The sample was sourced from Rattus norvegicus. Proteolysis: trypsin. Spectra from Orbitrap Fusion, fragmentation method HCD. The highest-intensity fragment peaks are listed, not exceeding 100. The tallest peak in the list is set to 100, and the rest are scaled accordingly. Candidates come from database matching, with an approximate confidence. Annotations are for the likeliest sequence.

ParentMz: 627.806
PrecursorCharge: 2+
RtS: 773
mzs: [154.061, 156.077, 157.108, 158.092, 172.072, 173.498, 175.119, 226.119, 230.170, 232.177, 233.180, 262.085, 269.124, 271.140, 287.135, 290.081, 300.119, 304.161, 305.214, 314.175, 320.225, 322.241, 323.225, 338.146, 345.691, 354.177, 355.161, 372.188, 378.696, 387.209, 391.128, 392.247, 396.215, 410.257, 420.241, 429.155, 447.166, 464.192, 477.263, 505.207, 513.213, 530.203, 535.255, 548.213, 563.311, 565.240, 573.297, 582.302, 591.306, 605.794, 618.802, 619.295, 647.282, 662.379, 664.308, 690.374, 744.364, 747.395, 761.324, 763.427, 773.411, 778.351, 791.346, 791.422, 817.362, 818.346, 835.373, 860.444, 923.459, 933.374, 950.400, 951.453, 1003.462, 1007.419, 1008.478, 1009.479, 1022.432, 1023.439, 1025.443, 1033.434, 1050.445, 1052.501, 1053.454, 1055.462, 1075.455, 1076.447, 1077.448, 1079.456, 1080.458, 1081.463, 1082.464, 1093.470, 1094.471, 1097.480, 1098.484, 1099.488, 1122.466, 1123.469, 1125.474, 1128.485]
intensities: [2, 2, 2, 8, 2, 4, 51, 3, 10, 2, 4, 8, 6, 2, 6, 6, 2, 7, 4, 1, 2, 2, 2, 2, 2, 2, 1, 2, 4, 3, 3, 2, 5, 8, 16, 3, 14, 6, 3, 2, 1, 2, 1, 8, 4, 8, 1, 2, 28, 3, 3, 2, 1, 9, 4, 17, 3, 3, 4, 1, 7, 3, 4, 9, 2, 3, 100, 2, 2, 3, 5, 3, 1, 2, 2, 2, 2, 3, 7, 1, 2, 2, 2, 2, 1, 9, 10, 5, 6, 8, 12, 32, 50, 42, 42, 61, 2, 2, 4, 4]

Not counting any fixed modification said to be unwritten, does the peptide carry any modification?
Yes. The peptide carries the following: a TMTpro tag on the N-terminus and carbamidomethylation on C6.

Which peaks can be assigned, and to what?
y1 at 175.119 | y2 at 304.161 | y3 at 464.192 | y4 at 565.240 | y5 at 664.308 | y6 at 778.351 | y7 at 835.373 | b1 at 420.241 | b2 at 477.263 | b3 at 591.306 | b4 at 690.374 | b5 at 791.422 | b6 at 951.453 | y1-H2O at 157.108 | y1-NH3 at 158.092 | y2-NH3 at 287.135 | y3-NH3 at 447.166 | y4-NH3 at 548.213 | y5-NH3 at 647.282 | y6-NH3 at 761.324 | y7-H2O at 817.362 | y7-NH3 at 818.346 | b3-H2O at 573.297 | b5-H2O at 773.411 | a1 at 392.247 | a3 at 563.311 | a4 at 662.379 | a5 at 763.427 | a6 at 923.459 | p-H2O++ at 618.802 | p-NH3++ at 619.295 | int. GN at 172.072 | int. TC[Carbamidomethyl] at 262.085 | int. GNV at 271.140 | int. C[Carbamidomethyl]E at 290.081 | int. GNVT at 372.188 | int. TC[Carbamidomethyl]E at 391.128 | tag ion at 305.214

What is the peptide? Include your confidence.
  [TMTpro]-DGNVTC[Carbamidomethyl]ER (confidence 0.99)